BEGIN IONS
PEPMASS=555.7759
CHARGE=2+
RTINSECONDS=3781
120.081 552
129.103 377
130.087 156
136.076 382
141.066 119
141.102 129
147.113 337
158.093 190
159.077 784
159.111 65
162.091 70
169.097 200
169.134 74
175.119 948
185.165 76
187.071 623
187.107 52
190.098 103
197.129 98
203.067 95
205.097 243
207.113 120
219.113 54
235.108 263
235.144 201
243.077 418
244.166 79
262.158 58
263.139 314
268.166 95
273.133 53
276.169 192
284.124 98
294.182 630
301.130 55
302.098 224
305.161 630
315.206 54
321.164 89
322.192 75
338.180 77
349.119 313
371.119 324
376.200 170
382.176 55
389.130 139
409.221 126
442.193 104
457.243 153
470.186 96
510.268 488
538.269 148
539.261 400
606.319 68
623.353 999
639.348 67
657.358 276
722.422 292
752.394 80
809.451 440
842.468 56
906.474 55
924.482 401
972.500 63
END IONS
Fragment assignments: y1+ +R (175.119) | y2+ +Y (338.180) | y3+ +A (409.221) | y4+ +T (510.268) | y5+ +I (623.353) | y6+ +V (722.422) | y7+ +S (809.451) | y8+ +D (924.482) | b2+ +DA (187.071) | b3+ +D (302.098) | b4+ +S (389.130) | y1-NH3+ (158.093) | y5-NH3+ (606.319) | y8-H2O+ (906.474) | b4-H2O+ (371.119) | b5-H2O+ (470.186) | a2+ (159.077) | internal SV-CO (159.111) | internal SV-H2O (169.097) | internal SV (187.107) | internal DS (203.067) | internal AY-CO (207.113) | internal AY (235.108) | immonium Y (136.076)
Best hit: DADSVITAYR
Match confidence: near certain
Modified residues: none
Calculated mass: 1109.5353 Da
Intensity explained: 50%
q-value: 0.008
Neutral mass: 1109.537 Da
Residues whose order the peaks leave open: D1-A2

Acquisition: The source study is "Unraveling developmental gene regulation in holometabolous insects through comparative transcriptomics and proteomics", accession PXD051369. Sample origin: Bombyx mori. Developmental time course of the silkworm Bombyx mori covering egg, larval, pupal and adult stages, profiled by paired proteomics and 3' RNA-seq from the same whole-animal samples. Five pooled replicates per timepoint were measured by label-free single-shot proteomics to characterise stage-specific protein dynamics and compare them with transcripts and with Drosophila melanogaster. The peptides come from proteins digested with trypsin. Fragmentation was carried out by HCD, with Orbitrap Exploris 480 as the instrument.